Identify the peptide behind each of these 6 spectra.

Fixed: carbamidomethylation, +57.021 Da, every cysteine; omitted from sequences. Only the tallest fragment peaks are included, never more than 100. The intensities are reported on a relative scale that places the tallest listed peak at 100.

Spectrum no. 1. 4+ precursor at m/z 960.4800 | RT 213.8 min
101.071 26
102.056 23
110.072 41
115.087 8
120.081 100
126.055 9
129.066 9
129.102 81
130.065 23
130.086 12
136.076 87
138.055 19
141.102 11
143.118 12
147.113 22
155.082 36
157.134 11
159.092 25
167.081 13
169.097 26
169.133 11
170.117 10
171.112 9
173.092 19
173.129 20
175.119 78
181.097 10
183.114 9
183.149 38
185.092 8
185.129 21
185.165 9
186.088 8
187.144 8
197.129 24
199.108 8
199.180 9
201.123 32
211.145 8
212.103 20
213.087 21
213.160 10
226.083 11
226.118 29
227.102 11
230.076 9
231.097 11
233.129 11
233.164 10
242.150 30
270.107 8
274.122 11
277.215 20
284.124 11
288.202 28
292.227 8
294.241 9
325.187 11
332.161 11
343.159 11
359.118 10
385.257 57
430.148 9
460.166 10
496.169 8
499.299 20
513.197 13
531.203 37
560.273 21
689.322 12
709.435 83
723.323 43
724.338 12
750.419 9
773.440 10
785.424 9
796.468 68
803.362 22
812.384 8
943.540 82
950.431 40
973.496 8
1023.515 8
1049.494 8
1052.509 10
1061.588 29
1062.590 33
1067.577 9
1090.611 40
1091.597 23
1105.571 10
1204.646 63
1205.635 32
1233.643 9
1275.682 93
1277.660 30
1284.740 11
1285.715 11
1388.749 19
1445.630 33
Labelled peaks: 175.119 (y1 +R), 288.202 (y2 +I), 385.257 (y3 +P), 499.299 (y4 +N), 709.435 (y6 +PL), 796.468 (y7 +S), 943.540 (y8 +F), 1090.611 (y9 +F), 1204.646 (y10 +N), 1275.682 (y11 +A), 1388.749 (y12 +I), 274.122 (b3-H2O), 325.187 (PLN internal), 332.161 (FSP internal), 343.159 (NDI internal), 359.118 (END internal), 460.166 (TEND internal), 102.056 (E immonium), 110.072 (H immonium), 120.081 (F immonium)
Best match: SGFHGGHFVHMRGLPFRATENDIANFFSPLNPIR
Assignment confidence: 90%
Mods: none | Species: Homo sapiens | Neutral mass: 3837.891 Da | Residues whose order the peaks leave open: S1-D22, P29-L30

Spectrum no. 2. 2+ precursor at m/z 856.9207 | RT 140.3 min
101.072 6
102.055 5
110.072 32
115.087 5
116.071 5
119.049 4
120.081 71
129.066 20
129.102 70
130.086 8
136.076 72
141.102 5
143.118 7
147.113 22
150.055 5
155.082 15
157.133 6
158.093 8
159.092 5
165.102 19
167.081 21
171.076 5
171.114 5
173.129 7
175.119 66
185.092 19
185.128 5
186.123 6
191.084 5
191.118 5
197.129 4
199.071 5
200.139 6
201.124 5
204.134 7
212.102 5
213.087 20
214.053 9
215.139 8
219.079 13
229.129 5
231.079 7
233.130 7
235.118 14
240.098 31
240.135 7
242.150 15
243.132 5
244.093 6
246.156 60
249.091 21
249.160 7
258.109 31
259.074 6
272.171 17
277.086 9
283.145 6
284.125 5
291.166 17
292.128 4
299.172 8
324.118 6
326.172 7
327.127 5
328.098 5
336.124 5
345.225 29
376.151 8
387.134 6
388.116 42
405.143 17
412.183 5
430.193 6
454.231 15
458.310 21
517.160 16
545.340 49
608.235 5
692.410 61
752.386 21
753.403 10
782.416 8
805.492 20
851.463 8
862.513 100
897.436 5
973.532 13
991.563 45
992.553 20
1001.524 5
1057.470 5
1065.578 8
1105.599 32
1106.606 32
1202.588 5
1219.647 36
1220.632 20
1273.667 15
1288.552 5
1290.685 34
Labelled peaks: 175.119 (y1 +R), 246.156 (y2 +A), 345.225 (y3 +V), 458.310 (y4 +L), 545.340 (y5 +S), 692.410 (y6 +F), 805.492 (y7 +L), 862.513 (y8 +G), 991.563 (y9 +E), 1105.599 (y10 +N), 1219.647 (y11 +N), 1290.685 (y12 +A), 608.235 (b6), 158.093 (y1-NH3), 229.129 (y2-NH3), 1273.667 (y12-NH3), 258.109 (b3-H2O), 405.143 (b4-H2O), 430.193 (b5-CH4SO), 143.118 (GL-CO internal), 171.114 (GL internal), 173.129 (SL-CO internal), 191.084 (M[Oxidation]A-CO internal), 201.124 (SL internal), 219.079 (M[Oxidation]A internal), 231.079 (TM[Oxidation]-H2O internal), 244.093 (NE internal), 249.091 (TM[Oxidation] internal), 336.124 (STM[Oxidation] internal), 102.055 (E immonium), 120.081 (F immonium), 1106.606 (y10 iso1)
Best match: SSTM[Oxidation]ANNEGLFSLVAR
Assignment confidence: 99%
Mods: oxidation on M4 | Species: Homo sapiens | Neutral mass: 1711.827 Da | Residues whose order the peaks leave open: S1-M4

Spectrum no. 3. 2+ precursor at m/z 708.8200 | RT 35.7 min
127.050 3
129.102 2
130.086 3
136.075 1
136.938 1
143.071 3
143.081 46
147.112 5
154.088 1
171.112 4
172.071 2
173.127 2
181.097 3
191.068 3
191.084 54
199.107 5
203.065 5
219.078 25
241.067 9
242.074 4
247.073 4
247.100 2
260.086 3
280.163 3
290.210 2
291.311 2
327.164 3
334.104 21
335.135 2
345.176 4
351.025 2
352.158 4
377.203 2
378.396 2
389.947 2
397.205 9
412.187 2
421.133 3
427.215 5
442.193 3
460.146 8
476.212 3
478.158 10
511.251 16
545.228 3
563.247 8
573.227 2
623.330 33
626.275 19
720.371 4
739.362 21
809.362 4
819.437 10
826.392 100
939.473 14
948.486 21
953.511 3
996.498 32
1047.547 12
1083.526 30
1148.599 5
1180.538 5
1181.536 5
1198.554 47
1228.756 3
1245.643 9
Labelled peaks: 147.112 (y1 +K), 397.205 (y3 +SY), 511.251 (y4 +N), 626.275 (y5 +D), 739.362 (y6 +L), 826.392 (y7 +S), 939.473 (y8 +I), 996.498 (y9 +G), 1083.526 (y10 +S), 1198.554 (y11 +D), 219.078 (b2 +SM), 334.104 (b3 +D), 421.133 (b4 +S), 478.158 (b5 +G), 129.102 (y1-H2O), 130.086 (y1-NH3), 809.362 (y7-NH3), 1180.538 (y11-H2O), 1181.536 (y11-NH3), 460.146 (b5-H2O), 573.227 (b6-H2O), 191.084 (a2), 171.112 (GI internal), 203.065 (DS internal), 242.074 (DSG-H2O internal), 247.073 (MD internal), 260.086 (DSG internal), 345.176 (SGIS internal), 136.075 (Y immonium)
Best match: SMDSGISLDNSYK
Assignment confidence: 99%
Mods: none | Species: Homo sapiens | Neutral mass: 1415.625 Da | Residues whose order the peaks leave open: S1-M2, S11-Y12

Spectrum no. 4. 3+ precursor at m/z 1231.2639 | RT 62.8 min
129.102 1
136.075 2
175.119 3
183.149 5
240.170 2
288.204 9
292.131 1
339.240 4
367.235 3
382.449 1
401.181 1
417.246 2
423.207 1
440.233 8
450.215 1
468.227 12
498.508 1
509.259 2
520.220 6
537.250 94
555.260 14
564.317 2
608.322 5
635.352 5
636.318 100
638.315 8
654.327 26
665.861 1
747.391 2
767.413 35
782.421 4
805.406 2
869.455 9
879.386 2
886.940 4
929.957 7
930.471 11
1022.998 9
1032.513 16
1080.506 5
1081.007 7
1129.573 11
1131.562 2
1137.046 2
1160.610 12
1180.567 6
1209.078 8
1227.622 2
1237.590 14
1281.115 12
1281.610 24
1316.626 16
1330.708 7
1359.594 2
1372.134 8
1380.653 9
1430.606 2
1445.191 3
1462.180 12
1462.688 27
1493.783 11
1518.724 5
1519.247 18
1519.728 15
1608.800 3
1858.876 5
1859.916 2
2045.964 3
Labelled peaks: 175.119 (y1 +R), 288.204 (y2 +L), 417.246 (y3 +E), 564.317 (y4 +F), 635.352 (y5 +A), 782.421 (y6 +F), 869.455 (y7 +S), 1032.513 (y8 +Y), 1160.610 (y9 +K), 1330.708 (y11 +GI), 665.861 (y11++), 1493.783 (y12 +Y), 747.391 (y12++), 1608.800 (y13 +D), 929.957 (y15++ +SY), 1022.998 (y16++ +W), 1080.506 (y17++ +D), 1137.046 (y18++ +I), 1180.567 (y19++ +S), 1209.078 (y20++ +G), 1237.590 (y21++ +G), 1281.115 (y22++ +S), 1316.626 (y23++ +A), 1380.653 (y24++ +Q), 1462.180 (y25++ +Y), 1518.724 (y26++ +I), 1131.562 (b10), 1372.134 (y24-NH3++), 136.075 (Y immonium), 1081.007 (y17++ iso1), 1281.610 (y22++ iso1), 1462.688 (y25++ iso1)
Best match: [Acetyl]-GPICSVIYQASGGSIDWSYDYGIKYSFAFELR
Assignment confidence: 90%
Mods: acetylation on the N-terminus | Species: Homo sapiens | Neutral mass: 3690.770 Da | Residues whose order the peaks leave open: G1-V6, S18-Y19, G22-I23

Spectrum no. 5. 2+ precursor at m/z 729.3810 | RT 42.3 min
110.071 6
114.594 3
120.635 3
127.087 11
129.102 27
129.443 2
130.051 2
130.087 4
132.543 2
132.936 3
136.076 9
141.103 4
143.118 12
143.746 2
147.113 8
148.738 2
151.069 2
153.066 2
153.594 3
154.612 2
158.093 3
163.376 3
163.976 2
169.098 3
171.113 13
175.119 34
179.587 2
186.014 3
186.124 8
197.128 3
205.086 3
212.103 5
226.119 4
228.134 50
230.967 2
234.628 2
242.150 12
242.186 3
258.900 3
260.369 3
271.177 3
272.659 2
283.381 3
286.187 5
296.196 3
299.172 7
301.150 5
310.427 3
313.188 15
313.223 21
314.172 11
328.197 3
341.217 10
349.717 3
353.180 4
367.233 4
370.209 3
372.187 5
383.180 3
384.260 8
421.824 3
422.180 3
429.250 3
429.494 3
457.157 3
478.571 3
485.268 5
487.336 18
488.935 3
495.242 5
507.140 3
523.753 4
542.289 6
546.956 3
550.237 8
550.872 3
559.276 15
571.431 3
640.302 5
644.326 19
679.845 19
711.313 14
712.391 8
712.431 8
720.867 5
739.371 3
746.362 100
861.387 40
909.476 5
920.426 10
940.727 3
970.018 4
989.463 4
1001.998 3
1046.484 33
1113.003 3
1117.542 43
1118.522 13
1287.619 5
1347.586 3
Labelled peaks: 175.119 (y1 +R), 422.180 (y3 +CS), 550.237 (y4 +Q), 746.362 (y6 +PV), 861.387 (y7 +D), 495.242 (y8++ +K), 523.753 (y9++ +G), 1117.542 (y10 +A), 559.276 (y10++), 644.326 (y12++ +GL), 679.845 (y13++ +A), 171.113 (b2 +VA), 228.134 (b3 +G), 341.217 (b4 +L), 712.391 (b8), 158.093 (y1-NH3), 143.118 (a2), 313.223 (a4), 720.867 (parent-NH3++), 186.124 (GK internal), 197.128 (PV internal), 242.150 (AGL internal), 299.172 (GLAG internal), 301.150 (GKD internal), 313.188 (AGLA internal), 372.187 (AGKD internal)
Best match: VAGLAGKDPVQCSR
Assignment confidence: 99%
Mods: only the fixed ones | Species: Homo sapiens | Neutral mass: 1456.747 Da | Residues whose order the peaks leave open: P9-V10, C12-S13

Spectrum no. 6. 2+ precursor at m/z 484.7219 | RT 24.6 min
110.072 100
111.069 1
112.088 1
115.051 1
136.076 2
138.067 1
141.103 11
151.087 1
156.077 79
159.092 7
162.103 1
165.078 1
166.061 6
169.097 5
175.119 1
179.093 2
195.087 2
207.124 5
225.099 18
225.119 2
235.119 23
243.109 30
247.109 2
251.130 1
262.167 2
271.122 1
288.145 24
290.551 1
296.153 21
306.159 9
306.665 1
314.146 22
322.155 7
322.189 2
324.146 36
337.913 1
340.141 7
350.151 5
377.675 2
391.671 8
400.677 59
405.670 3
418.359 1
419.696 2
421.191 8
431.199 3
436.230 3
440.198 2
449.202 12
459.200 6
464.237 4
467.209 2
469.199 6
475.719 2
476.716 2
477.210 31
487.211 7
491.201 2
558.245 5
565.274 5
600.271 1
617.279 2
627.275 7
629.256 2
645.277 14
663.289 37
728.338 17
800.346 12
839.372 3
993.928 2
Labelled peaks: 156.077 (y1 +H), 243.109 (y2 +S), 314.146 (y3 +A), 477.210 (y4 +Y), 663.289 (y5 +W), 800.346 (y6 +H), 400.677 (y6++), 449.202 (y7++ +P), 169.097 (b2 +AP), 306.159 (b3 +H), 138.067 (y1-H2O), 225.099 (y2-H2O), 459.200 (y4-H2O), 645.277 (y5-H2O), 391.671 (y6-H2O++), 440.198 (y7-H2O++), 151.087 (b2-H2O), 288.145 (b3-H2O), 141.103 (a2), 475.719 (parent-H2O++), 207.124 (PH-CO internal), 235.119 (PH internal), 296.153 (HW-CO internal), 322.155 (WY-CO internal), 324.146 (HW internal), 350.151 (WY internal), 487.211 (HWY internal), 558.245 (HWYA internal), 110.072 (H immonium), 136.076 (Y immonium), 159.092 (W immonium)
Best match: APHWYASH
Assignment confidence: 99%
Mods: none | Species: Homo sapiens | Neutral mass: 967.429 Da | Residues whose order the peaks leave open: none

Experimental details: Material from Homo sapiens was analysed. The experiment used HCD for fragmentation.